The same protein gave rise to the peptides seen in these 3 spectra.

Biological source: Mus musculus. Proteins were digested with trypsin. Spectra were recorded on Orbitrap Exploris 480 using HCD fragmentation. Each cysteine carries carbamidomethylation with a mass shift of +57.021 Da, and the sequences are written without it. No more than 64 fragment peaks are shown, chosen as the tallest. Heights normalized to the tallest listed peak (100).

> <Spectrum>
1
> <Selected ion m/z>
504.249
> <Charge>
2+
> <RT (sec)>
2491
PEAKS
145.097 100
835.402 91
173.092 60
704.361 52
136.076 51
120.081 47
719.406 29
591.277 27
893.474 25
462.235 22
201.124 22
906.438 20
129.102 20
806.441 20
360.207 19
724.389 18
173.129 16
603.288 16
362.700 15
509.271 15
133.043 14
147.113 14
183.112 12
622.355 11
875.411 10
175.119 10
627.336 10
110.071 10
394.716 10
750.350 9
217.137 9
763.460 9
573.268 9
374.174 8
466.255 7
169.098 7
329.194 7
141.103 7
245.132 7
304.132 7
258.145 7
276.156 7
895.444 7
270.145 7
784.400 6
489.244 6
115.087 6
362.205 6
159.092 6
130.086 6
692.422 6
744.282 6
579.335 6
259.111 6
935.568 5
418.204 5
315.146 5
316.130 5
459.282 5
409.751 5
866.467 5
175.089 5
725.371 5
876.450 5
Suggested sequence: TAMLEWEK
Assignment confidence: confident
Assigned peaks:
- y1-H2O, 129.102
- y1-NH3, 130.086
- a2, 145.097
- y1, 147.113
- imm(W), 159.092
- b2, 173.092
- int. ML-CO, 217.137
- int. ML, 245.132
- y2-H2O, 258.145
- y2, 276.156
- b3, 304.132
- int. EW, 316.130
- int. MLE, 374.174
- y6++, 418.204
- y3, 462.235
- y4-H2O, 573.268
- y4, 591.277
- y5, 704.361
- y6, 835.402
- y7, 906.438
Probably mixed in: GWALLHPGR/2 at m/z 503.78, with y1 175.119, b3 315.146, y3 329.194, y4 466.255, y5 579.335, y6 692.422, y7 763.460

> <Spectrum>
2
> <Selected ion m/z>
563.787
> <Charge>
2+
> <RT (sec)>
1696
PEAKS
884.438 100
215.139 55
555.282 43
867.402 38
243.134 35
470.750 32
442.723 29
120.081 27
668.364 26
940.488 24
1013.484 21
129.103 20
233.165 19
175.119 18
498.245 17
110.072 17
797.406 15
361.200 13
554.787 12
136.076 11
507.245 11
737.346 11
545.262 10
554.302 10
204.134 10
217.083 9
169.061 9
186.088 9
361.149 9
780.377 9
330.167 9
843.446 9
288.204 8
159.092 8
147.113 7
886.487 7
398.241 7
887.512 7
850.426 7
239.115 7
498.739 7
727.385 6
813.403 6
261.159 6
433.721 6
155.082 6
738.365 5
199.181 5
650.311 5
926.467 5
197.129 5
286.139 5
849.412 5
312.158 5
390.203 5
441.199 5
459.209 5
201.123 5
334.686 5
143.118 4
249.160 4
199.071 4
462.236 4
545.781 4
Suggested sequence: LESELGHWR
Assignment confidence: confident
Assigned peaks:
- imm(H), 110.072
- imm(W), 159.092
- y1, 175.119
- int. ES-H2O, 199.071
- a2, 215.139
- int. ES, 217.083
- b2, 243.134
- b3-H2O, 312.158
- b3, 330.167
- y5++, 334.686
- y2, 361.200
- y6-H2O++, 390.203
- y7-H2O++, 433.721
- b4-H2O, 441.199
- y7++, 442.723
- b4, 459.209
- y8++, 507.245
- precursor-H2O++, 554.787
- y4, 555.282
- y5, 668.364
- y6-NH3, 780.377
- y6, 797.406
- y7, 884.438
- y8, 1013.484

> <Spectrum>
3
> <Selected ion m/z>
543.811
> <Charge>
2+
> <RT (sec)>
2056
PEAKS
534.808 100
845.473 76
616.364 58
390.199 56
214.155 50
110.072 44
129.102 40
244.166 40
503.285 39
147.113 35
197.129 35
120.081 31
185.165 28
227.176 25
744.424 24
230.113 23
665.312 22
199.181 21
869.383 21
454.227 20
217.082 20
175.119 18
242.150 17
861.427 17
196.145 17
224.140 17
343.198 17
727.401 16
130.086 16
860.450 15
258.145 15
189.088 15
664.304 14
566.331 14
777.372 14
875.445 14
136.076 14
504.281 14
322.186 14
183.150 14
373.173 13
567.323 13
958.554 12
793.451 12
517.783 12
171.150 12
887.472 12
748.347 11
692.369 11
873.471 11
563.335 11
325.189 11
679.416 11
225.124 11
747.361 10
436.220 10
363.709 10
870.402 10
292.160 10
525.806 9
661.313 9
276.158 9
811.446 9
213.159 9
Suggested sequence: QLTQLINEK
Assignment confidence: confident
Assigned peaks:
- y1-H2O, 129.102
- y1-NH3, 130.086
- y1, 147.113
- int. LI-CO, 199.181
- a2, 214.155
- b2-H2O, 224.140
- b2-NH3, 225.124
- int. LI, 227.176
- int. TQ, 230.113
- b2, 242.150
- y2-H2O, 258.145
- y2, 276.158
- b3-H2O, 325.189
- b3, 343.198
- y6-H2O++, 363.709
- y3-NH3, 373.173
- y3, 390.199
- b4-NH3, 454.227
- y4, 503.285
- precursor-H2O++, 534.808
- b5-H2O, 566.331
- y5, 616.364
- b6-H2O, 679.416
- y6-NH3, 727.401
- y6, 744.424
- b7-H2O, 793.451
- y7, 845.473
- y8, 958.554

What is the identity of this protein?
Thyroid hormone receptor interactor 11 (Trip11, B2RY51).